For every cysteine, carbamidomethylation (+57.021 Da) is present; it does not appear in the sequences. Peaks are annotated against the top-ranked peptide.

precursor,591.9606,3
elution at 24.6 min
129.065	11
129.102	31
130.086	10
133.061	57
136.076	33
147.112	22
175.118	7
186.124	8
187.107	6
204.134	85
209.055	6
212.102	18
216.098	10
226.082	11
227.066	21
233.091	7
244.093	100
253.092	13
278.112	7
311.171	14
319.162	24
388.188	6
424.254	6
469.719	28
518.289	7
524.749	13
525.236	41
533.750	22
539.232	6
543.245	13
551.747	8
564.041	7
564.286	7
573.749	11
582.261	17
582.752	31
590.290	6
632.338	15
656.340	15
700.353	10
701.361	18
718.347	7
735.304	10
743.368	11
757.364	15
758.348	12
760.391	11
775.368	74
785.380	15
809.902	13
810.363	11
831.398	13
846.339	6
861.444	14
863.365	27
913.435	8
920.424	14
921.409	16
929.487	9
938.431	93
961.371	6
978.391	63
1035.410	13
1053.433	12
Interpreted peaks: 175.118 (y1); 186.124 (y3-H2O++); 518.289 (y4); 525.236 (b4-H2O); 543.245 (b4); 632.338 (y5); 656.340 (b5); 743.368 (y6-NH3); 760.391 (y6); 785.380 (b6); 861.444 (y7); 913.435 (b7)
Match: ERQELEQTQNELTR
Confidence in the match: fairly confident
Modified residues: none
Formula: C71H120N24O29
Precursor error: -3.0 ppm
Share of listed intensity explained: 13%
Bonds covered: 8 of 13
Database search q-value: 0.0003

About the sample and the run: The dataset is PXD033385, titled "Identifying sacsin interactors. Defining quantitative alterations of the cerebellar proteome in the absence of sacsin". Species listed for the study: Homo sapiens and Mus musculus. Conditions of this sample: strain: C57BL/6; material: cerebellum; genotype: wild type; extract: whole tissue lysate (8 M urea); method: Orbitrap Exploris 480. Digestion was done with trypsin. How were the ions fragmented? By HCD.